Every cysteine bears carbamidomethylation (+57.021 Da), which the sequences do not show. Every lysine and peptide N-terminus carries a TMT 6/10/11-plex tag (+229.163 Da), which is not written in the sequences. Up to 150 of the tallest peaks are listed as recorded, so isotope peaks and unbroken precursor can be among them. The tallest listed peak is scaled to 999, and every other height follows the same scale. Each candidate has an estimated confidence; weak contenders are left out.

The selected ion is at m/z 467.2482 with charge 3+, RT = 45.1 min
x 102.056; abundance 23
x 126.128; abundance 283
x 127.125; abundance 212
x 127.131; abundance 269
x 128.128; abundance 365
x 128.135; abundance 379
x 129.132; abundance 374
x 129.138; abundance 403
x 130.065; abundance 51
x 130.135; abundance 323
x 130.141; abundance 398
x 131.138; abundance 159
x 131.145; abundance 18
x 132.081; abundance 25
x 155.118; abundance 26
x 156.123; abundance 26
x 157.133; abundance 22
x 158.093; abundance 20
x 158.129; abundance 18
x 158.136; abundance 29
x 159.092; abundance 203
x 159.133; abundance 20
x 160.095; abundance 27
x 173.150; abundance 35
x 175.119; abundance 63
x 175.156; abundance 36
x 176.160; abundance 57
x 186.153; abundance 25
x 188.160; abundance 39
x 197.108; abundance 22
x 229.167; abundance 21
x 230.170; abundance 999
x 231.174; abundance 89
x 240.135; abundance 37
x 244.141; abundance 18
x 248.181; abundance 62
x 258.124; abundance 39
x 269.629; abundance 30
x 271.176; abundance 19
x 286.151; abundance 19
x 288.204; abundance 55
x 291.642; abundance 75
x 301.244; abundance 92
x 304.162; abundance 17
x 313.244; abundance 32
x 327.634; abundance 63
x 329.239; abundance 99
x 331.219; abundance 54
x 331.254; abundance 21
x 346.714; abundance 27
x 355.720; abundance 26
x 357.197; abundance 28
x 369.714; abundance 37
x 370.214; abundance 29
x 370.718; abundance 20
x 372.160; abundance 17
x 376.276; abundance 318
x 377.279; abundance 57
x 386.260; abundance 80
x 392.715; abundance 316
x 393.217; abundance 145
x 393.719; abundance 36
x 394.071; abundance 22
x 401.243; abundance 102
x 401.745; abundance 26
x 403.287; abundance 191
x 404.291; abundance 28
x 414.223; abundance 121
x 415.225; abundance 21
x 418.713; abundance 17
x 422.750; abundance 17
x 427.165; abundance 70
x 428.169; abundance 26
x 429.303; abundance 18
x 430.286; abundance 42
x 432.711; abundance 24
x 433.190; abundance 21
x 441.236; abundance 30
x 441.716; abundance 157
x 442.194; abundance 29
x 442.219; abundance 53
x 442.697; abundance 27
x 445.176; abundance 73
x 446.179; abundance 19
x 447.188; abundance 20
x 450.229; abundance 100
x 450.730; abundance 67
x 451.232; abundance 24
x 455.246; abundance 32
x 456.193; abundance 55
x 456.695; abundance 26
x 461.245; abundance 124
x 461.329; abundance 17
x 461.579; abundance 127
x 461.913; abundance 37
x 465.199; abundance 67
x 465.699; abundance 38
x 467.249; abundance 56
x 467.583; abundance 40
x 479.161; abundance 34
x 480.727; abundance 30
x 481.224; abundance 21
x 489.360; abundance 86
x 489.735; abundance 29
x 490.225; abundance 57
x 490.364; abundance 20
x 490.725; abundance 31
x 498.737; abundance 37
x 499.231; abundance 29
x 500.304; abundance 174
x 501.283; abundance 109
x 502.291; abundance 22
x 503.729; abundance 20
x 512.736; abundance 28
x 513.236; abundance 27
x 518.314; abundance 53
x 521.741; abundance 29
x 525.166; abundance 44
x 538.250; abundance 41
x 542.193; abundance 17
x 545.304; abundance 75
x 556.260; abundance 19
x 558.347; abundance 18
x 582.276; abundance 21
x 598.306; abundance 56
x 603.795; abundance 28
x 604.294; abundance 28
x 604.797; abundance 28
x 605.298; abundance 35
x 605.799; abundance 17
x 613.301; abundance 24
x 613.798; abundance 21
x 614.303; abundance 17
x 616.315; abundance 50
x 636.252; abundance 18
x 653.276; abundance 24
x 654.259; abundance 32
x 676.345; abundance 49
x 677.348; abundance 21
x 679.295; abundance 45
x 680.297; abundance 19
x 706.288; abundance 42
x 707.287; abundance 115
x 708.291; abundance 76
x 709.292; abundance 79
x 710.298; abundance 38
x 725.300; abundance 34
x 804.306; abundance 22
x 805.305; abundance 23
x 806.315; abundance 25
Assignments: 376.28 y(1)+, 489.36 y(2)+, 450.23 y(5)++, 329.24 b(1)+, 386.26 b(2)+, 501.28 b(3)+, 654.26 b(4)+, 725.30 b(5)+, 441.72 y(5)-NH3++, 498.74 y(6)-H2O++, 499.23 y(6)-NH3++, 636.25 b(4)-H2O+, 707.29 b(5)-H2O+, 301.24 a(1)+, 461.25 precursor-H2O+++, 467.25 precursor+++, 159.09 imm(W), 230.17 cleaved tag, 126.13 reporter ion, 127.13 reporter ion, 127.13 reporter ion, 128.13 reporter ion, 128.14 reporter ion, 129.13 reporter ion, 129.14 reporter ion, 130.14 reporter ion, 130.14 reporter ion, 131.14 reporter ion, 131.15 reporter ion, 160.10 imm(W) isotope, 231.17 cleaved tag isotope, 377.28 y(1)+ isotope, 442.22 y(5)-NH3++ isotope, 450.73 y(5)++ isotope, 451.23 y(5)++ 2nd isotope, 461.58 precursor-H2O+++ isotope, 461.91 precursor-H2O+++ 2nd isotope, 467.58 precursor+++ isotope, 490.36 y(2)+ isotope, 502.29 b(3)+ isotope, 708.29 b(5)-H2O+ isotope
Likeliest peptide: VGDDAWIK and a calcium ion in place of two protons (+37.947 Da), position not fixed by the fragments
Estimated probability: 90%
Species: Mus musculus
Measured neutral mass: 1398.723 Da

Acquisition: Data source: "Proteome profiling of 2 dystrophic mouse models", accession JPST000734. The sample is from Mus musculus. For digestion, trypsin was used. Fragment spectra were generated by HCD and measured on Q Exactive.